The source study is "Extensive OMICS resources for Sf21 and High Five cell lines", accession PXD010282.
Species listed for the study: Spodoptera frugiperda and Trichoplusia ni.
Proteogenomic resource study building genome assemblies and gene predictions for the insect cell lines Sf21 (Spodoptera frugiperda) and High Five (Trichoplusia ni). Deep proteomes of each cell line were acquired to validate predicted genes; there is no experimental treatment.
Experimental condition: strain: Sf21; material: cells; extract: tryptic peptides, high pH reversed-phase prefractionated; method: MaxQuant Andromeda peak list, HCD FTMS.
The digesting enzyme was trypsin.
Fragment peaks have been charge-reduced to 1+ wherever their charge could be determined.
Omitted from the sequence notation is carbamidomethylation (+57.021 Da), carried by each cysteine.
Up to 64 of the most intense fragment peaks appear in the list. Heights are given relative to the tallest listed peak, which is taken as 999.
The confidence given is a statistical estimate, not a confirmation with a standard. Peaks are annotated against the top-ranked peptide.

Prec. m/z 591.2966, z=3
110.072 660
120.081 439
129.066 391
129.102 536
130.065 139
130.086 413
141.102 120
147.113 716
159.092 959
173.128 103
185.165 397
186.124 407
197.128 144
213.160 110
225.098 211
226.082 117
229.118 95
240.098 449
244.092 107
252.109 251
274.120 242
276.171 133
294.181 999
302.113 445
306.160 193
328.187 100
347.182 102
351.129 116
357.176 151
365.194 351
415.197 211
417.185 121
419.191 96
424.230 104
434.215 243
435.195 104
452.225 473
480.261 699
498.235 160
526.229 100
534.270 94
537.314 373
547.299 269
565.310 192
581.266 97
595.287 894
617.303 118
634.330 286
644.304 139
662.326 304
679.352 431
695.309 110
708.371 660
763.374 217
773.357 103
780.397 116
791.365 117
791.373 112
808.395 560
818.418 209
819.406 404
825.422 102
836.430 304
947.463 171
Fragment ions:
- y1, 147.113
- y2, 294.181
- y3, 480.261
- y4, 595.287
- y5, 708.371
- y6, 836.430
- b3, 365.194
- b4, 452.225
- b5, 565.310
- b6, 679.352
- b7, 808.395
- y1-H2O, 129.102
- y1-NH3, 130.086
- y2-H2O, 276.171
- y6-H2O, 818.418
- y6-NH3, 819.406
- y7-NH3, 947.463
- b3-H2O, 347.182
- b4-H2O, 434.215
- b4-NH3, 435.195
- b5-H2O, 547.299
- b6-NH3, 662.326
- b7-NH3, 791.365
- a4, 424.230
- a5, 537.314
- a7, 780.397
- int(HS), 225.098
- int(NE-H2O), 226.082
- int(ID), 229.118
- int(NE), 244.092
- int(NH), 252.109
- int(DW-CO), 274.120
- int(DW), 302.113
- int(LNE), 357.176
- int(IDW), 415.197
- Imm-H, 110.072
- Imm-F, 120.081
- Imm-W, 159.092
Peptide call: LNHSLNEQQIDWFK (confidence 0.99)
Formula: C80H118N22O24 | Calculated monoisotopic mass: 1770.8689 Da | Precursor error: -0.5 ppm | Intensity explained: 75% | Cleavages seen: 11 of 13 | From protein: Aconitate hydratase, mitochondrial (LOC118264042, A0A9R0CX38) | Protein positions: 760-773 | Neutral mass: 1770.868 Da | Order taken from the database: L1-H3